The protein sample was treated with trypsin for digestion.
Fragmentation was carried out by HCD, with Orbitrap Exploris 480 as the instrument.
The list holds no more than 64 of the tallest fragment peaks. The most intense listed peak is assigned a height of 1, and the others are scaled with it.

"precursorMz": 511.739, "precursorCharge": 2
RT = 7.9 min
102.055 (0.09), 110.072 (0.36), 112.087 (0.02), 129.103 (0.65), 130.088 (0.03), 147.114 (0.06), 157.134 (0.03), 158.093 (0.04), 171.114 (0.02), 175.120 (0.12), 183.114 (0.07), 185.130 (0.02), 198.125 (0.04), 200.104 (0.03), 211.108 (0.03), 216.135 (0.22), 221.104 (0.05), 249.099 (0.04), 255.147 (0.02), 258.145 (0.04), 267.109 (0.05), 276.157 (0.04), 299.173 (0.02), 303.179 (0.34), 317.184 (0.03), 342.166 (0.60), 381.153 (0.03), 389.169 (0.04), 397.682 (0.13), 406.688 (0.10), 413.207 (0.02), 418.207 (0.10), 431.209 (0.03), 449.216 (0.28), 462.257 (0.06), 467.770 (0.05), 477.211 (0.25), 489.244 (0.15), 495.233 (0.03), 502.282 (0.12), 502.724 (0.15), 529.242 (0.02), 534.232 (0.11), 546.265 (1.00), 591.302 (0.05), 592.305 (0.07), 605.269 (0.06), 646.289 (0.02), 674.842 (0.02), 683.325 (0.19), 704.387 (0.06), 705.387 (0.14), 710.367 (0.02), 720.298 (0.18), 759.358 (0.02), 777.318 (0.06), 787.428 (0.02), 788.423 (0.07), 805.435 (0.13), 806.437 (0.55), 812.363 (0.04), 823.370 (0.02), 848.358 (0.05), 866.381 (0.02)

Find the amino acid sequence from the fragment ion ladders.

With a charge of 2+, the precursor at m/z 511.739 amounts to 1021.463 Da as a neutral molecule.

Reading the y ions from the C-terminus, with water plus a proton (19.018) as the start:
y1 175.120: +156.102 = R
y(n) 303.179: +128.059 = a gap (could be Q, or A + G, in either order)
y(n) 418.207: +115.028 = D
y(n) 489.244: +71.037 = A
y(n) 546.265: +57.021 = G
y(n) 683.325: +137.060 = H
y(n) 812.363: +129.038 = E
Gap from the last y ion to MH+: 210.11 = a gap that this step does not resolve

b series, read from the N-terminus, beginning at a proton (1.007):
b(n) 211.108: +210.101 = a gap that this step does not resolve
b(n) 477.211: +266.103 = a gap (could be E + H, in either order)
b(n) 534.232: +57.021 = G
b(n) 605.269: +71.037 = A
b(n) 720.298: +115.029 = D
b(n) 777.318: +57.020 = G
b(n) 848.358: +71.040 = A
Whole peptide (MH+, less water) minus the last b ion: 156.10 = R

What the steps support is (210.101 Da)EHGADGAR; they leave the rest open.

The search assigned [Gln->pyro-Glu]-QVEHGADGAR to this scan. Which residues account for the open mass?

210.101 Da is [Gln->pyro-Glu]-QV, whose residues add up to 210.100.
The whole peptide comes to 1021.458 Da, against 1021.463 measured.

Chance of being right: 99%
Fragment ions: {"y1": 175.120, "y3": 303.179, "y4": 418.207, "y5": 489.244, "y6": 546.265, "y7": 683.325, "y7++": 342.166, "y8": 812.363, "y8++": 406.688, "b2": 211.108, "b4": 477.211, "b5": 534.232, "b6": 605.269, "b7": 720.298, "b8": 777.318, "b9": 848.358, "y1-NH3": 158.093, "y6-NH3": 529.242, "y8-H2O++": 397.682, "a2": 183.114, "a4": 449.216, "internal-EH-H2O": 249.099, "internal-EH": 267.109, "internal-HGAD": 381.153, "imm. E": 102.055, "imm. H": 110.072, "imm. R-NH3": 112.087}